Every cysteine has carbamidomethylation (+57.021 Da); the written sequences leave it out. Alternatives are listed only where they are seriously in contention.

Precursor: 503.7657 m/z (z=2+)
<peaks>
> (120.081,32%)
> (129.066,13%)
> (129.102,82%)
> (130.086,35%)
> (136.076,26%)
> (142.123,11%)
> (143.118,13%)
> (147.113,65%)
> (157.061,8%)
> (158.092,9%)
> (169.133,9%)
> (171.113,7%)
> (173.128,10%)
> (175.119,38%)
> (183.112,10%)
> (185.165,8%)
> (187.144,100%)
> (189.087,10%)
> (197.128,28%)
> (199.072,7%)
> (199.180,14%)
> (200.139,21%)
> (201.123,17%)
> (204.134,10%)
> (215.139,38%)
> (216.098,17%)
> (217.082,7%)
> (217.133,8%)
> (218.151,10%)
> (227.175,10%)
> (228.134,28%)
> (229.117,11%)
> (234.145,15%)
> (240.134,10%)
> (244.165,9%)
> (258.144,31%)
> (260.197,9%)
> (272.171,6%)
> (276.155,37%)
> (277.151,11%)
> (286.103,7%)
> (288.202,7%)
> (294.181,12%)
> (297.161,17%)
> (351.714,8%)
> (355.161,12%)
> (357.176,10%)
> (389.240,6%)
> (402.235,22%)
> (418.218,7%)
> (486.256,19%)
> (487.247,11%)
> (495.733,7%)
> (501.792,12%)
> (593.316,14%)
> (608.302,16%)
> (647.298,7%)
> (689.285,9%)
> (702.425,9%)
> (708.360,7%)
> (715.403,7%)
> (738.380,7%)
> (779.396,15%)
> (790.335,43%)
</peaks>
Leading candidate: GAVAM(+15.99)AETLK
Match confidence: about even, 40%
Close rivals: (+43.01)-IAELM(+15.99)DKK, less likely, 10%; anything else, about even, 50%
The fragments do not clearly separate these candidates.
Neutral mass: 1005.517 Da
Marked peaks under the best match:
b2 129.066
y1-18 129.102
y1-17 130.086
y1 147.113
a3 200.139
b3 228.134
y2 260.197
y6 708.360
y7-64 715.403
y7 779.396

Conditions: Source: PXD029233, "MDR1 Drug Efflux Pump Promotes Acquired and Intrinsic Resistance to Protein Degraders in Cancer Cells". In terms of species, the sample is from Homo sapiens. The digest was prepared with trypsin. The fragments were produced by HCD.